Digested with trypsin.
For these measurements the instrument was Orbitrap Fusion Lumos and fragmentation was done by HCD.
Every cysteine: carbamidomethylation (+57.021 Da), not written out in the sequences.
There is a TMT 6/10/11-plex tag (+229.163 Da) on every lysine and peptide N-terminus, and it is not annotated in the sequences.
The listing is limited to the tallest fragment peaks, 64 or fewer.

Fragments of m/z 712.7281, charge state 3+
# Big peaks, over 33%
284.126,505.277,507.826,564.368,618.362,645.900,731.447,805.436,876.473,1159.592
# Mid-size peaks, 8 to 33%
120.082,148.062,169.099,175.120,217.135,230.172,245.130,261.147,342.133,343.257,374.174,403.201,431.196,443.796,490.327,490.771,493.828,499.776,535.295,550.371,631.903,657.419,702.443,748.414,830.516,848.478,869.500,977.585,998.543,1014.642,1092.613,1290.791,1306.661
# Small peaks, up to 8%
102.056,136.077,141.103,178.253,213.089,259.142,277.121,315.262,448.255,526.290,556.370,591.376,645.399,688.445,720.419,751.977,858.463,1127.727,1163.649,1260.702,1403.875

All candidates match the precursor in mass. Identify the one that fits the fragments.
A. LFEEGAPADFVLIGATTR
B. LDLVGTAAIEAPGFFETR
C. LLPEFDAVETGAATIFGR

Choice A (LFEEGAPADFVLIGATTR). Series b and y, matched ions: 17 for A, 2 for B and 2 for C.

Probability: 99%
Identified fragments: 102.056: imm(E), 120.082: imm(F), 141.103: int AP-28, 169.099: int AP, 175.120: y1, 230.172: whole tag, 259.142: y2-17, 277.121: int FE, 284.126: int PAD, 315.262: a1, 343.257: b1, 431.196: int PADF, 448.255: y4, 490.327: b2, 505.277: y5, 591.376: a3, 618.362: y6, 720.419: a4, 731.447: y7, 748.414: b4, 805.436: b5, 830.516: y8, 848.478: a6, 858.463: b6-18, 876.473: b6, 977.585: y9, 1092.613: y10, 1159.592: b9, 1163.649: y11, 1260.702: y12, 1306.661: b10